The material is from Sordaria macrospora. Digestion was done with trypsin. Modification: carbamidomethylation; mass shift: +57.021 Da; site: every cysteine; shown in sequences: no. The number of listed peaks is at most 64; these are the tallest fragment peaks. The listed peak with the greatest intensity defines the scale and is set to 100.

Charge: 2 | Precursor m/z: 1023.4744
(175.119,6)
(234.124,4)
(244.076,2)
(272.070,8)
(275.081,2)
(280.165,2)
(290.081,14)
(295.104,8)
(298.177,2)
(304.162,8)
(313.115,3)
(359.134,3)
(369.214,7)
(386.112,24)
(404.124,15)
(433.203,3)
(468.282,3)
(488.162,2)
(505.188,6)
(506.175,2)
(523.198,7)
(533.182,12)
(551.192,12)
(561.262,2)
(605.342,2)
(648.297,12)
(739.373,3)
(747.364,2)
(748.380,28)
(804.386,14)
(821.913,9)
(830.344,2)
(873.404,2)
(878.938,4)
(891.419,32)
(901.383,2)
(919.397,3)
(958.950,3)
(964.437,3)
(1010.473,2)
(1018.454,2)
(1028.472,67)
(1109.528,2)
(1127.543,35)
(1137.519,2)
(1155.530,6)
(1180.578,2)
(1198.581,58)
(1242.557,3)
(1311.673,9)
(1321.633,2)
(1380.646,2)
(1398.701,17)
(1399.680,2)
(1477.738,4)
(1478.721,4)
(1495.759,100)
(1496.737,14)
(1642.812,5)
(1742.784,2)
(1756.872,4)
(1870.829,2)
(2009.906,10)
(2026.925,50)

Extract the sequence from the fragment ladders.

Given a precursor m/z of 1023.4744 and a charge of 2+, the neutral mass equals 2044.934 Da.

y series, C-terminal end first, starting from the mass of water plus a proton (19.018):
y1 175.119: +156.101 = R
y2 304.162: +129.043 = E
y3 433.203: +129.041 = E
y4 561.262: +128.059 = Q
y5 648.297: +87.035 = S
y6 747.364: +99.067 = V
y7 804.386: +57.022 = G
y8 891.419: +87.033 = S
y9 1028.472: +137.053 = H
y10 1127.543: +99.071 = V
y11 1198.581: +71.038 = A
y12 1311.673: +113.092 = L/I
y13 1398.701: +87.028 = S
y14 1495.759: +97.058 = P
y15 1642.812: +147.053 = F
y16 1756.872: +114.060 = N
Final y -> MH+: 289.07 = possibly C(+57.02) + E (order not shown)

In the b series, reading runs from the N-terminus and begins at a proton (1.007):
b2 290.081: +289.074 = possibly C(+57.02) + E (order not shown)
b3 404.124: +114.043 = N
b4 551.192: +147.068 = F
b? 919.397: +368.205 = a gap, not read here
b? 1155.530: +236.133 = possibly H + V (order not shown)
b? 1242.557: +87.027 = S
b? 1742.784: +500.227 = a gap, not read here
From: last b ion; to: whole peptide (MH+ - H2O); difference: 285.15 = possibly E + R, or V + W (order not shown)

These singly charged ions give only part of the sequence: <289.074>NFPSLAVHSGVSQEER. L is written for L/I.

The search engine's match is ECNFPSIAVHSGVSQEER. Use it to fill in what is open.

289.074 Da is EC[Carbamidomethyl], whose residues add up to 289.073.
The peptide's calculated mass is 2044.927 Da.

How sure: secure, 99%
Fragment matches: 175.119: y1+ | 272.070: b2-H2O+ | 275.081: int(CN) | 280.165: int(PSI-H2O) | 290.081: b2+ | 298.177: int(PSI) | 304.162: y2+ | 369.214: int(PSIA) | 386.112: b3-H2O+ | 404.124: b3+ | 433.203: y3+ | 468.282: int(PSIAV) | 523.198: a4+ | 533.182: b4-H2O+ | 551.192: b4+ | 561.262: y4+ | 605.342: int(PSIAVH) | 648.297: y5+ | 739.373: y14-H2O++ | 747.364: y6+ | 748.380: y14++ | 804.386: y7+ | 821.913: y15++ | 830.344: b7-H2O+ | 873.404: y8-H2O+ | 878.938: y16++ | 891.419: y8+ | 901.383: b8-H2O+ | 919.397: b8+ | 958.950: y17++ | 1010.473: y9-H2O+ | 1028.472: y9+ | 1109.528: y10-H2O+ | 1127.543: y10+ | 1137.519: b10-H2O+ | 1155.530: b10+ | 1180.578: y11-H2O+ | 1198.581: y11+ | 1242.557: b11+ | 1311.673: y12+ | 1380.646: b13-H2O+ | 1398.701: y13+ | 1477.738: y14-H2O+ | 1478.721: y14-NH3+ | 1495.759: y14+ | 1642.812: y15+ | 1742.784: b16+ | 1756.872: y16+